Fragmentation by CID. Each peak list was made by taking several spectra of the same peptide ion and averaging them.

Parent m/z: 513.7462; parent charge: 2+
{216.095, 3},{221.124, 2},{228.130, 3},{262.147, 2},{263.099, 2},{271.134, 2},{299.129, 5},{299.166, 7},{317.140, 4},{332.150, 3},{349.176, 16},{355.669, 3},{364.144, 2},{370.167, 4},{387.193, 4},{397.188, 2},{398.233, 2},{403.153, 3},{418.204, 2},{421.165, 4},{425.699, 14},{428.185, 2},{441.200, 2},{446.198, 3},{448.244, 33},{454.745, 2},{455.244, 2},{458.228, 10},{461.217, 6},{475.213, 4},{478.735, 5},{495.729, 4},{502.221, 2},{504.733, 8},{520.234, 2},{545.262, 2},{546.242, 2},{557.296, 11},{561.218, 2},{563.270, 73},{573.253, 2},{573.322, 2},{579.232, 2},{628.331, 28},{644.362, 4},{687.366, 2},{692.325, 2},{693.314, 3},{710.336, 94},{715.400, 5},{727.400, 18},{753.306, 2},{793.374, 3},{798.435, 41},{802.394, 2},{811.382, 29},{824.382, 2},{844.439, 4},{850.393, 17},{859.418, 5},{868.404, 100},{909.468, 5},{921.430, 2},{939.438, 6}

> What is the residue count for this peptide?
Number of residues: 10.

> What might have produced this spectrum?
SAGTFDVSSR
Reliability: 99%

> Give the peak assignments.
b3 (216.095), y2 (262.147), internal FD (263.099), b4-H2O (299.129), b4 (317.140), y3-NH3 (332.150), y3 (349.176), y6++ (355.669), internal TFD (364.144), y7-H2O++ (397.188), internal GTFD (421.165), y8-H2O++ (425.699), b5-H2O (446.198), y4 (448.244), y9-H2O++ (461.217), prec-H2O++ (504.733), y5-H2O (545.262), y5-NH3 (546.242), b6-H2O (561.218), y5 (563.270), b6 (579.232), y6-H2O (692.325), y6-NH3 (693.314), y6 (710.336), y7-H2O (793.374), y7 (811.382), y8-H2O (850.393), y8 (868.404), y9-H2O (921.430), y9 (939.438)

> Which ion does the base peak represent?
The peak at m/z 868.404 is y8: the last 8 residues (GTFDVSSR), charge 1+.